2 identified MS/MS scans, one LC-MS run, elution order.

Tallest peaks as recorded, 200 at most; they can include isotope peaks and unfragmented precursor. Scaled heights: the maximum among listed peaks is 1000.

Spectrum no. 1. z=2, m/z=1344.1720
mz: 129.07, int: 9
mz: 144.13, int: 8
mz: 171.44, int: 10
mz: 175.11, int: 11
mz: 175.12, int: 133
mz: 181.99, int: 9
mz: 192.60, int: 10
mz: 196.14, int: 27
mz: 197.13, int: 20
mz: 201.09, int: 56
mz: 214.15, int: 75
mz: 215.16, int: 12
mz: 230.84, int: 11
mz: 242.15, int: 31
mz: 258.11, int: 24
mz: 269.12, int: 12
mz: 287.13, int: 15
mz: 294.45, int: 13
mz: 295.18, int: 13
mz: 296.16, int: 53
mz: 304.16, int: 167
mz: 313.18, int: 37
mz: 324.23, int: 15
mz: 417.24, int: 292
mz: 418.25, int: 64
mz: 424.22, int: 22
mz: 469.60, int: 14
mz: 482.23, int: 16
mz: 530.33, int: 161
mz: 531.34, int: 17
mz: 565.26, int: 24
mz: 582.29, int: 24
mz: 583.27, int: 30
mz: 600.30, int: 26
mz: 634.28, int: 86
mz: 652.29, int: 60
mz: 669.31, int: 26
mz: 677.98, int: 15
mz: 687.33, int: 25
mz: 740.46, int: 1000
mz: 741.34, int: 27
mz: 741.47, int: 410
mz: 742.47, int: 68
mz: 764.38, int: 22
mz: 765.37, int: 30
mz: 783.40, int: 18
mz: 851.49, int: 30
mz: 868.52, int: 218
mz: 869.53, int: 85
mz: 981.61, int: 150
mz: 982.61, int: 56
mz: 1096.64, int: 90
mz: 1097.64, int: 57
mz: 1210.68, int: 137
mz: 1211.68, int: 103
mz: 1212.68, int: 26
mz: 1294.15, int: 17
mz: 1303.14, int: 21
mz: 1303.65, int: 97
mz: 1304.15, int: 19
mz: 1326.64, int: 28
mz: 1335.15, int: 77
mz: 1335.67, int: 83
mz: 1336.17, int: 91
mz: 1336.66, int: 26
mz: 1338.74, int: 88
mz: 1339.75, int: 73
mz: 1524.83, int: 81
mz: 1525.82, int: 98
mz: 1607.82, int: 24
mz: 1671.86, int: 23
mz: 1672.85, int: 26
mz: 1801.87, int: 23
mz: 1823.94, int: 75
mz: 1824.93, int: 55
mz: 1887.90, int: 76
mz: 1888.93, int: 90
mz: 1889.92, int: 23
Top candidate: QIAEGTSISEM[+15.9949]WQNDLQPLLIER, probability 99%
Fragment matches:
- y1, 175.12
- int. AE, 201.09
- a2, 214.15
- a2 13C, 215.16
- b2, 242.15
- int. AEG, 258.11
- y2-17, 287.13
- b3-18, 295.18
- b3-17, 296.16
- y2, 304.16
- b3, 313.18
- int. PLL, 324.23
- y3, 417.24
- y3 13C, 418.25
- b4-18, 424.22
- b5-17, 482.23
- y4, 530.33
- y4 13C, 531.34
- b6-18, 582.29
- b6-17, 583.27
- b6, 600.30
- b7-18, 669.31
- b7, 687.33
- y6, 740.46
- y6 13C, 741.47
- y6 13C2, 742.47
- y7-17, 851.49
- y7, 868.52
- y7 13C, 869.53
- y8, 981.61
- y8 13C, 982.61
- y9, 1096.64
- y9 13C, 1097.64
- y10, 1210.68
- y10 13C, 1211.68
- y10 13C2, 1212.68
- parent-18^2, 1335.15
- parent-18^2 13C, 1335.67
- parent-18^2 13C2, 1336.17
- y11, 1338.74
- y11 13C, 1339.75
- y12, 1524.83
- y12 13C, 1525.82
- y13, 1671.86
- y13 13C, 1672.85
- y15-64, 1823.94
- y15-64 13C, 1824.93

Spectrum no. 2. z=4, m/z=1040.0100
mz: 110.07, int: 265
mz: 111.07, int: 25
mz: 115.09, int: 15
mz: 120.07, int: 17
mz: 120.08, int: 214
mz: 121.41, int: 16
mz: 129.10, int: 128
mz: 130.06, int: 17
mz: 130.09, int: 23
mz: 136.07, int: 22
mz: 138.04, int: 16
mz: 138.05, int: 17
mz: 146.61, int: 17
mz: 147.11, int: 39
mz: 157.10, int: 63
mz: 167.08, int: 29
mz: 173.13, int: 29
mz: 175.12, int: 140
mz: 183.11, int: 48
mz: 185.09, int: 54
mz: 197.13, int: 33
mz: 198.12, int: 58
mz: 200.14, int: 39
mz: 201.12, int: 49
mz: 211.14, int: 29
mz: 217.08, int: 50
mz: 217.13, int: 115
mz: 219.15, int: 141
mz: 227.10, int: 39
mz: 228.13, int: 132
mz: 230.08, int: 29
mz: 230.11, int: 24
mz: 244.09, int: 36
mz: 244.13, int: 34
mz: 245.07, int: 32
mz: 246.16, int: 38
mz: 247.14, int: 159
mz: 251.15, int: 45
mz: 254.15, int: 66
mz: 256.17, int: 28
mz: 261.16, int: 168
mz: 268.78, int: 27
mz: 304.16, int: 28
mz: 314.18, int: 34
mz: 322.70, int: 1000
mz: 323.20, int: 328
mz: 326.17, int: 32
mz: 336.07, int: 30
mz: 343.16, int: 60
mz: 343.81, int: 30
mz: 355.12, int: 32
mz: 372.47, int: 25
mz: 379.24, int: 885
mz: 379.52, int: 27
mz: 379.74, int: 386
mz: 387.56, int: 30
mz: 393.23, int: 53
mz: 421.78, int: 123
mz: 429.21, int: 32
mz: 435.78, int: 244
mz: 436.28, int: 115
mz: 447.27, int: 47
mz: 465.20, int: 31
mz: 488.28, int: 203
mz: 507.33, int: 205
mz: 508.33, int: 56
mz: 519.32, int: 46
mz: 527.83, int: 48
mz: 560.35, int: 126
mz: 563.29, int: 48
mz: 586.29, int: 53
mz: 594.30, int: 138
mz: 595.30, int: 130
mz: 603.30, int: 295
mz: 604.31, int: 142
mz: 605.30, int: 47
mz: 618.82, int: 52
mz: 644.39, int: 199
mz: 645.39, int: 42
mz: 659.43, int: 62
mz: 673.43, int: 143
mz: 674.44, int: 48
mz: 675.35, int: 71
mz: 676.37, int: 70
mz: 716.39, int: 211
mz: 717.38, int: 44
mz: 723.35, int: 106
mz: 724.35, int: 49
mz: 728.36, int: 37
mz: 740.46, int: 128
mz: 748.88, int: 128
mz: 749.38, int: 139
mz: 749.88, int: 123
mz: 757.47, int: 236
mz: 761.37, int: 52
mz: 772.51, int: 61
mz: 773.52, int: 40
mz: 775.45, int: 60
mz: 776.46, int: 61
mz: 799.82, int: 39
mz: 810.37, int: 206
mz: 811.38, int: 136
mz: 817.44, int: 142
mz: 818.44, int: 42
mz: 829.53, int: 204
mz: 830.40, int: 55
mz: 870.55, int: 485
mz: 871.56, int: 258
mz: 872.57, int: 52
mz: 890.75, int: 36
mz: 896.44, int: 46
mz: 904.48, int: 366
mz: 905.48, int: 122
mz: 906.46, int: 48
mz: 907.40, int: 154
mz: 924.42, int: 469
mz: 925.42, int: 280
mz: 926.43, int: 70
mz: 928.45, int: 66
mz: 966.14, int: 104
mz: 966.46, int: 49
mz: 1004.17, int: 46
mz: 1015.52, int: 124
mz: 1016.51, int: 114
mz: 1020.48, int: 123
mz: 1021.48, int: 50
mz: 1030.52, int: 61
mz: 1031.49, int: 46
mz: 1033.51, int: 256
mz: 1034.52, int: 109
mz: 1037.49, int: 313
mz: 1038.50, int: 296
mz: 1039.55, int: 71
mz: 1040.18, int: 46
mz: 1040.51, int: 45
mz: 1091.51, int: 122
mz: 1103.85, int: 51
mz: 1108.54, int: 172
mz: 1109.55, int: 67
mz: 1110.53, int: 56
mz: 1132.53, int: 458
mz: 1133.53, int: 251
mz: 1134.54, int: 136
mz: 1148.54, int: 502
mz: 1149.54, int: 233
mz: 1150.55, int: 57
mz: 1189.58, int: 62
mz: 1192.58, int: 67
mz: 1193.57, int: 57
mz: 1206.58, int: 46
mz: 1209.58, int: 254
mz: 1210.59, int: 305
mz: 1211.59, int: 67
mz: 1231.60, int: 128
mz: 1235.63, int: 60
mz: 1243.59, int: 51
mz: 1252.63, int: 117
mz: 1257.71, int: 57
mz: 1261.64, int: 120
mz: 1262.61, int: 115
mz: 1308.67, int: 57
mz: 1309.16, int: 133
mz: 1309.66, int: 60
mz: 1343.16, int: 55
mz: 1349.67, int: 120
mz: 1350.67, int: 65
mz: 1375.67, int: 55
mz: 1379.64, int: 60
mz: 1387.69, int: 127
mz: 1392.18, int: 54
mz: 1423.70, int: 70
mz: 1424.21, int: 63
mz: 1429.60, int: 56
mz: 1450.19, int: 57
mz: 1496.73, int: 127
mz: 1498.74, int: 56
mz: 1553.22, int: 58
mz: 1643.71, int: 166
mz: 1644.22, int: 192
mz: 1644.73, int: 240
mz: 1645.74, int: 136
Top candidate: [+42.0106]-GVPVLHLIPSPFPEVWHTMDDNEENLDESTIDNLNK, probability 90%
Fragment matches:
- imm(H), 110.07
- imm(H) 13C, 111.07
- imm(F), 120.08
- y1-18, 129.10
- y1-17, 130.09
- y1, 147.11
- y2-17, 244.13
- y2, 261.16
- b6-18^2, 314.18
- int. PEV, 326.17
- int. NLD, 343.16
- int. PVLH, 447.27
- y4, 488.28
- int. PVLHL, 560.35
- y5-17, 586.29
- y5, 603.30
- y6, 716.39
- y7, 817.44
- y7 13C, 818.44
- y8, 904.48
- y8 13C, 905.48
- b25^3, 966.14
- y9-18, 1015.52
- y9-17, 1016.51
- y9, 1033.51
- y9 13C, 1034.52
- y10, 1148.54
- y10 13C, 1149.54
- y10 13C2, 1150.55
- y11-18, 1243.59
- y11, 1261.64
- b22^2, 1262.61
- y12, 1375.67
- y24^2, 1429.60
- b26-17^2, 1496.73
- y28^2, 1643.71
- y28^2 13C, 1644.22
- y28^2 13C2, 1644.73

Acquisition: The sample under study is from Homo sapiens. Digestion enzyme: trypsin. Method used for fragmentation: HCD.